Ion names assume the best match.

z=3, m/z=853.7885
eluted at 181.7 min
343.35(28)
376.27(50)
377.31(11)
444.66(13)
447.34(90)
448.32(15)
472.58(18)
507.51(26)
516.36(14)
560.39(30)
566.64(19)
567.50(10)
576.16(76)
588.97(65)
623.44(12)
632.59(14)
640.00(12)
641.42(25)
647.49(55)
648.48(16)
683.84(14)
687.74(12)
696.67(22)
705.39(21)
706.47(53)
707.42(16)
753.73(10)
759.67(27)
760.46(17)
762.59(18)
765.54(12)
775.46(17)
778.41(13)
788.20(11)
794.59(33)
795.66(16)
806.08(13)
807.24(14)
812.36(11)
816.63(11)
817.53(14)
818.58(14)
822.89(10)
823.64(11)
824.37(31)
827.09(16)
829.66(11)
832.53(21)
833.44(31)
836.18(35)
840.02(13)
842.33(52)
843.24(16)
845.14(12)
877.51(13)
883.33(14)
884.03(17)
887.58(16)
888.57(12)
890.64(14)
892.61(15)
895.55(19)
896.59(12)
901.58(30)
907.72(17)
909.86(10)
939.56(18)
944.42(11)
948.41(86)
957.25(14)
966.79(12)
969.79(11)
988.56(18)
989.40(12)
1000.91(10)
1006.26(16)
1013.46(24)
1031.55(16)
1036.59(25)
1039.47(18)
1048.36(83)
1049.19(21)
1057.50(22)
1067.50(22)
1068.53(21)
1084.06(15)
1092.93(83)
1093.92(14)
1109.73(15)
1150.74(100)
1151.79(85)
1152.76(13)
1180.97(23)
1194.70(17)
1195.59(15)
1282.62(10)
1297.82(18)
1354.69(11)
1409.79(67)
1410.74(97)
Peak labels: 343.35: b1; 376.27: y1; 377.31: y1 M+1; 447.34: y2; 448.32: y2 M+1; 560.39: y3; 576.16: y9^2+; 588.97: b10-H2O^2+; 640.00: y10^2+; 641.42: b11^2+; 647.49: y4; 648.48: y4 M+1; 705.39: b12^2+; 794.59: y5; 795.66: y5 M+1; 887.58: b7; 888.57: b7 M+1; 895.55: y6; 896.59: y6 M+1; 957.25: b17^2+; 966.79: y7; 1031.55: b9; 1048.36: b19-H2O^2+; 1092.93: b20^2+; 1150.74: y9; 1151.79: y9 M+1; 1194.70: b10; 1195.59: b10 M+1; 1409.79: b12
Best candidate: [+229.1629]-IPGDFGAGSYSQPSATFSLAK[+229.1629]
How sure: 99%
Modifications: a TMT 6/10/11-plex tag on the N-terminus and a TMT 6/10/11-plex tag on K21; Theoretical neutral mass: 2558.3422 Da; Error: +0.6 ppm; Bonds covered: 13 of 20; Protein match: Histone acetyltransferase KAT6A (KAT6A, Q92794); Protein positions: 1735-1755; Protein's organism: Homo sapiens; Observed mass: 2558.344 Da; Residues the ladder does not order: P2-A7, G8-S9, P13-S14

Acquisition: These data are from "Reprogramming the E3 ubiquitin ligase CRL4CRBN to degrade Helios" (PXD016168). Species of origin: Homo sapiens. Sample conditions: run type: fraction series; strain: Jurkat; material: cells; health: T-cell acute lymphoblastic leukemia cell line; time: 4 hours; tmt channels: vehicle (DMSO) x3, ALV1 1 µM, ALV2 1 µM; fraction: 10. Cleaved with trypsin. These are CID spectra acquired on Orbitrap Fusion Lumos. MS2 resolution: low (0.5 m/z tolerance).